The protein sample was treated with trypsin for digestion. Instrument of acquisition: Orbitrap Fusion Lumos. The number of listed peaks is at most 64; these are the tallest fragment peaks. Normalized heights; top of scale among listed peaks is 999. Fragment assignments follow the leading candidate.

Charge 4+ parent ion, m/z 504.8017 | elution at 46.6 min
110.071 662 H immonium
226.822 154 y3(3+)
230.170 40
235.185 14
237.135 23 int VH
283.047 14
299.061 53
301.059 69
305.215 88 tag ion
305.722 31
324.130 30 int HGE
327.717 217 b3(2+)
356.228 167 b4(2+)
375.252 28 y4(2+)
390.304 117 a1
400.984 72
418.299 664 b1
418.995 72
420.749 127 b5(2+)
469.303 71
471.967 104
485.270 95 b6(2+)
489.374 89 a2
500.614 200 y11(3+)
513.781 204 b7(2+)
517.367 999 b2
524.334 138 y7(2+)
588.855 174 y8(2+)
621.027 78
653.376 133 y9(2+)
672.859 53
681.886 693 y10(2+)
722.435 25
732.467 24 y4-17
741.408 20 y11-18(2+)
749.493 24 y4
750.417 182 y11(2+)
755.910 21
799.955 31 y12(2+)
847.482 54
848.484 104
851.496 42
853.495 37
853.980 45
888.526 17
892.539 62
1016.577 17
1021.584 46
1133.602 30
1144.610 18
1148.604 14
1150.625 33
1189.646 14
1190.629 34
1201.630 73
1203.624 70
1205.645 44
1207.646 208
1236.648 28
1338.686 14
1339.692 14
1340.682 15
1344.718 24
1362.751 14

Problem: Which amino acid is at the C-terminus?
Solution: R, arginine.

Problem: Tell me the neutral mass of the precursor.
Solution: Subtract 1.00728 from the m/z and multiply the result by 4: 2015.178 Da.

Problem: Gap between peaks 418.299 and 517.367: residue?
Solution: With a residue mass of 99.068, valine (V) matches the gap of 99.068.

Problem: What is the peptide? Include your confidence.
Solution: (+304.21)-LVHGEEGLQAAK(+304.21)R (0.99)

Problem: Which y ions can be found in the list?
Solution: y3, y4, y7, y8, y9, y10, y11 and y12.

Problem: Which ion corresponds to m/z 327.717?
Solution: It is b3(2+) at m/z 327.717: the first 3 residues (LVH), charge 2+.

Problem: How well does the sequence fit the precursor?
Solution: Taking 504.8016 as the calculated m/z, the error equals +0.2 ppm.

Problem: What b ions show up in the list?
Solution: b1, b2, b3, b4, b5, b6 and b7.